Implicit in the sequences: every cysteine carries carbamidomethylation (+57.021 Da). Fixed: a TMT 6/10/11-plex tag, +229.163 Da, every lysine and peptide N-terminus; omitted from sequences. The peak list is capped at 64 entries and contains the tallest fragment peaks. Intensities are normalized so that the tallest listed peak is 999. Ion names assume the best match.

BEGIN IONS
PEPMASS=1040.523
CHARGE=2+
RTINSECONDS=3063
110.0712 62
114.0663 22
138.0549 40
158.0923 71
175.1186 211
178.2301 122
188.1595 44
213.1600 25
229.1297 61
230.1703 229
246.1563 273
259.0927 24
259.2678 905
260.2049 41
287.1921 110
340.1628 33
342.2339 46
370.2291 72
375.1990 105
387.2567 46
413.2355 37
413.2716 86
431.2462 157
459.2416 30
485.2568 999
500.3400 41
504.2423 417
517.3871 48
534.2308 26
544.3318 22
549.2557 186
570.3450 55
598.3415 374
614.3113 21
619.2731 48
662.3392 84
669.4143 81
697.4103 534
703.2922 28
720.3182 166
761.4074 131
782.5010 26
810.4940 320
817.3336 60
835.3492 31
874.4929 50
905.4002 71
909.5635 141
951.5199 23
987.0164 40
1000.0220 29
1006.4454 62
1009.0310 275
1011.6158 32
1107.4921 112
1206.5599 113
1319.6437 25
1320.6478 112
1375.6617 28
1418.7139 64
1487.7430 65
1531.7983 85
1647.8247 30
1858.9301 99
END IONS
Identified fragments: y1 (175.1186) | y2 (246.1563) | y3 (375.1990) | y4 (504.2423) | y5 (619.2731) | y6 (720.3182) | y8 (905.4002) | y9 (1006.4454) | y10 (1107.4921) | y11 (1206.5599) | y12 (1319.6437) | y13 (1418.7139) | y14 (1531.7983) | b1 (287.1921) | b3 (549.2557) | b4 (662.3392) | b5 (761.4074) | b6 (874.4929) | y1-NH3 (158.0923) | y2-NH3 (229.1297) | y6-NH3 (703.2922) | y7-NH3 (817.3336) | b2-CH4SO (370.2291) | b3-CH4SO (485.2568) | b4-CH4SO (598.3415) | b5-CH4SO (697.4103) | b6-CH4SO (810.4940) | b7-CH4SO (909.5635) | cleaved tag (230.1703)
Best match: GM[Oxidation]DIVIVTTANTDEEAR
Est. probability: 99%
Could also be: n/a
Modified residues: oxidation on M2 | Calculated mass: 2079.0357 Da | Intensity explained: 65% | Cleavages seen: 14 of 16 | From protein: Large ribosomal subunit protein uL5 (rplE, P12877) | Position in protein: 151-167 | Residues the ladder does not order: M2-D3, A10-N11

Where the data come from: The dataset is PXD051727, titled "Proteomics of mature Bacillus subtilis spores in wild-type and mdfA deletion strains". Species of origin: Bacillus subtilis PY79. Digestion of the proteins employed trypsin. Note that the instrument was Orbitrap Fusion.